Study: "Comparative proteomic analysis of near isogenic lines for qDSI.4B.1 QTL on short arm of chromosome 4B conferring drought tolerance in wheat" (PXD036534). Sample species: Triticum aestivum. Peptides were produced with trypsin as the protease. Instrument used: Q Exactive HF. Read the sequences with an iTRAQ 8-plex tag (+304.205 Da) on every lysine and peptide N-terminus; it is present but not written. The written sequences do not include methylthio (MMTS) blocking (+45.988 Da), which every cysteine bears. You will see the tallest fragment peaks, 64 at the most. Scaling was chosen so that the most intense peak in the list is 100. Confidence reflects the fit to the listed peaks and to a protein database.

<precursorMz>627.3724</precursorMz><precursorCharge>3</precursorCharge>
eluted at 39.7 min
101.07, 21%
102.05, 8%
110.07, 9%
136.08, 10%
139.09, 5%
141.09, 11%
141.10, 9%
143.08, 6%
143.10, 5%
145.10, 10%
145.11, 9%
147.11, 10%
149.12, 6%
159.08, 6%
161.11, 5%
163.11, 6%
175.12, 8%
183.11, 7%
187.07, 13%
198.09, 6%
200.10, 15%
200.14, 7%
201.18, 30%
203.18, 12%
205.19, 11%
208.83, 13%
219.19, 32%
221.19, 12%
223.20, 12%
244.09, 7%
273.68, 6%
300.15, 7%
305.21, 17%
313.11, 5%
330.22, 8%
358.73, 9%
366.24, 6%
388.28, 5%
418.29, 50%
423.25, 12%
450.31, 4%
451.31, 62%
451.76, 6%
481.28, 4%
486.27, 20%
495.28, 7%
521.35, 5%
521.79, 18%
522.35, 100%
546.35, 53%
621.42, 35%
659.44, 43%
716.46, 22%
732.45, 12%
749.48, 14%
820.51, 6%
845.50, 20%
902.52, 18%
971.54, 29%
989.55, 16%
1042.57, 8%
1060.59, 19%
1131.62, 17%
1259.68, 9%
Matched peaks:
- 101.07: imm(Q)
- 102.05: imm(E)
- 143.08: int AA
- 159.08: int SA
- 187.07: int GE
- 200.10: int AQ
- 244.09: int GEG
- 300.15: int LGE
- 305.21: intact tag
- 418.29: b1
- 451.31: y1
- 481.28: y7-NH3 2+
- 522.35: y2
- 546.35: b2
- 621.42: y3
- 659.44: b3
- 716.46: b4
- 732.45: y4-NH3
- 749.48: y4
- 820.51: y5
- 845.50: b5
- 902.52: b6
- 971.54: b7-H2O
- 989.55: b7
- 1042.57: b8-H2O
- 1060.59: b8
- 1131.62: b9
- 1259.68: b10
Leading candidate: IQLGEGSAAQVAK, probability 99%
Modifications: only the fixed ones
Elemental formula: C68[13C]14H142N22[15N]2O25
Matched intensity: 64%
Cleavages seen: 12 of 12
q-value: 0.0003
Order taken from the database: none